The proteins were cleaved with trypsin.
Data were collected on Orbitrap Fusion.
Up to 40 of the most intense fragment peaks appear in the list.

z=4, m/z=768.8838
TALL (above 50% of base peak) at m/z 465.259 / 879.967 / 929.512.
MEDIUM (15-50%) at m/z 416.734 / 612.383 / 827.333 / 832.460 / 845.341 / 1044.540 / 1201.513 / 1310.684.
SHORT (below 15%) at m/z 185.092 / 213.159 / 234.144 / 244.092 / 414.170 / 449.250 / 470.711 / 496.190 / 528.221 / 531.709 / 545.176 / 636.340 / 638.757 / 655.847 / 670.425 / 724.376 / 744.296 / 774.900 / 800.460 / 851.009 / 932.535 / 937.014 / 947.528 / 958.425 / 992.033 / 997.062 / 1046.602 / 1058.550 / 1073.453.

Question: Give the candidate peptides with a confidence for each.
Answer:
1) HFNESETLDQLPLTHPEHFSTPVIAGR [0.99]

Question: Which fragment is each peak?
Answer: 213.159 = int VI, 244.092 = int NE, 414.170 = b7-18^2, 449.250 = int PLTH, 465.259 = y9-18^2, 470.711 = b8-18^2, 528.221 = b4, 612.383 = y6, 655.847 = y12^2, 724.376 = y13^2, 744.296 = b6, 774.900 = y14^2, 800.460 = y8, 827.333 = b7-18, 845.341 = b7, 879.967 = y16^2, 929.512 = y9-18, 947.528 = y9, 958.425 = b8, 992.033 = y18-17^2, 1073.453 = b9, 1201.513 = b10, 1310.684 = y12

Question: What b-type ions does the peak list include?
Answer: b4, b6, b7, b8, b9 and b10.